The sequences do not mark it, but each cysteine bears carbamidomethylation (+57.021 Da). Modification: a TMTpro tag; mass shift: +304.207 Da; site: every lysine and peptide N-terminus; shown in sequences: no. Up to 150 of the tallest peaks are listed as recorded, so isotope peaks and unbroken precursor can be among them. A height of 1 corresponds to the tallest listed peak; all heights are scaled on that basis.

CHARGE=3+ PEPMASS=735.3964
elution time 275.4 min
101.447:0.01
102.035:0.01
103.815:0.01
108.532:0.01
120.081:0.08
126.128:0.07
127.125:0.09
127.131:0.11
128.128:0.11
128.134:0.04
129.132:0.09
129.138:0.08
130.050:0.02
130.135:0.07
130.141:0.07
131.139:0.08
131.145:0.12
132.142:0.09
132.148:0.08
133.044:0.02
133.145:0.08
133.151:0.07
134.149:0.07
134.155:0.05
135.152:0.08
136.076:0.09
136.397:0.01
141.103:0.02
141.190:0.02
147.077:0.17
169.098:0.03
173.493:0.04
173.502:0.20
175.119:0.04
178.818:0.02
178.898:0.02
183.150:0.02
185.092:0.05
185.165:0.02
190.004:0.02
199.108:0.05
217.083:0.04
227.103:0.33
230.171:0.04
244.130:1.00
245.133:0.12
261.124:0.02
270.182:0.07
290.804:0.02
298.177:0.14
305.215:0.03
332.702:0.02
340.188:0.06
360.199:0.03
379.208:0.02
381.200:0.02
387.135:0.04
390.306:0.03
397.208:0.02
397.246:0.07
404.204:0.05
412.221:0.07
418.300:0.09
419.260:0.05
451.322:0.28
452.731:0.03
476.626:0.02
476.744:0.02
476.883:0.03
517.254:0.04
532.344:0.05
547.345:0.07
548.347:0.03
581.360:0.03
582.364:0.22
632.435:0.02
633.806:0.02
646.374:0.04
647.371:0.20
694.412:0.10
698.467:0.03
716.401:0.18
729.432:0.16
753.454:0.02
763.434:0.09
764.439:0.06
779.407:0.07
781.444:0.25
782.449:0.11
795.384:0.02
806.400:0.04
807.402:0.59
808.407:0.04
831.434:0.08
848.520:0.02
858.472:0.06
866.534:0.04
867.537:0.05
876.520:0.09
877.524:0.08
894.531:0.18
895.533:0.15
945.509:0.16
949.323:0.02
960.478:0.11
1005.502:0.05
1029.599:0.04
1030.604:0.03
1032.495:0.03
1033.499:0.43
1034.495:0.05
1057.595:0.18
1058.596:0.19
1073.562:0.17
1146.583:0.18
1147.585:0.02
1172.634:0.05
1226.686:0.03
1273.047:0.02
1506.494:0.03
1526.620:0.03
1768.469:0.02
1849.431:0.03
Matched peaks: y1 451.322; y2 582.364; y3 729.432; y4 858.472; y5 945.509; y6 1058.596; y10++ 779.407; b1 419.260; b2 532.344; b3 647.371; b4 807.402; b6 1033.499; b7 1146.583; a6 1005.502; int(PEL) 340.188; int(CPE) 387.135; imm F 120.081; imm C(cam) 133.044; whole tag 305.215; reporter ion 126.128; reporter ion 127.125; reporter ion 127.131; reporter ion 128.128; reporter ion 128.134; reporter ion 129.132; reporter ion 129.138; reporter ion 130.135; reporter ion 130.141; reporter ion 131.139; reporter ion 131.145; reporter ion 132.142; reporter ion 132.148; reporter ion 133.145; reporter ion 133.151; reporter ion 134.149; reporter ion 134.155; reporter ion 135.152; b4 13C 808.407; b6 13C 1034.495; b7 13C 1147.585
Leading candidate: NLDCPELISEFMK [90%]
Elemental formula: C85[13C]14H160N18[15N]4O29S2 | Explained intensity: 43% | Protein's organism: Mus musculus | Observed mass: 2203.167 Da | Residues the ladder does not order: P5-E6

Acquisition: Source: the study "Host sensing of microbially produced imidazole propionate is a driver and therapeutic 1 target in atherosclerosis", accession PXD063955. Source organism: Mus musculus. The sample was digested using trypsin. The peptide ions were fragmented by HCD; the mass spectrometer was Orbitrap Fusion.